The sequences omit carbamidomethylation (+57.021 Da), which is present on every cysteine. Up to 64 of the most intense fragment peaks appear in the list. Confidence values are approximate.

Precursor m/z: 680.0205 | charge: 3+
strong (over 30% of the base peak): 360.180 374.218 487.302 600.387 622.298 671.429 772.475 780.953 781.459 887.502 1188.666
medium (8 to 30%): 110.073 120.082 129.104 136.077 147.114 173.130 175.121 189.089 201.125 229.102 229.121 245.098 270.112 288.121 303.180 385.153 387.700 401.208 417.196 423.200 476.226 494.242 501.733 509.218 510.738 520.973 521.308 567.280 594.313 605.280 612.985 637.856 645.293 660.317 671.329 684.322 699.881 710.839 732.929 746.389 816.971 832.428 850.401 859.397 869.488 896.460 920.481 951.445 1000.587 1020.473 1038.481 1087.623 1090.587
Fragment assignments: y1+ +R = 175.121 | y2+ +Q = 303.180 | y3+ +A = 374.218 | y4+ +L = 487.302 | y5+ +I = 600.387 | y6+ +A = 671.429 | y7+ +T = 772.475 | y8+ +D = 887.502 | y9+ +L = 1000.587 | y10+ +S = 1087.623 | y11+ +T = 1188.666 | b4+ = 423.200 | b5+ +A = 494.242 | b6+ +Q = 622.298 | b7++ +P = 360.180 | b8+ +M = 850.401 | b9+ +T = 951.445 | b9++ = 476.226 | b10+ +S = 1038.481 | b13++ +LDT = 684.322 | y8-H2O+ = 869.488 | y13-H2O++ = 699.881 | b6-NH3+ = 605.280 | b10-H2O+ = 1020.473 | b10-H2O++ = 510.738 | b11-H2O++ = 567.280 | b14-H2O++ = 710.839 | int SL-CO = 173.130 | int TS = 189.089 | int SL = 201.125 | int PM = 229.102 | int LD = 229.121 | int DTA-H2O = 270.112 | int DTA = 288.121 | int LDTA = 401.208 | int PMTSLD = 645.293 | imm(H) = 110.073
Best match: LGHDAQPMTSLDTAILAQR
Probability: 0.99
Formula: C86H144N26O29S; Error: +4.1 ppm; Share of listed intensity explained: 70%; Bond coverage: 15 of 18; From protein: Serine/threonine-protein kinase 40 (STK40, Q8N2I9); Location: 413-431; Species: Homo sapiens; Residues whose order the peaks leave open: L1-D4

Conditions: Species of origin: Homo sapiens. Protein digestion was performed with trypsin. Which fragmentation method? HCD.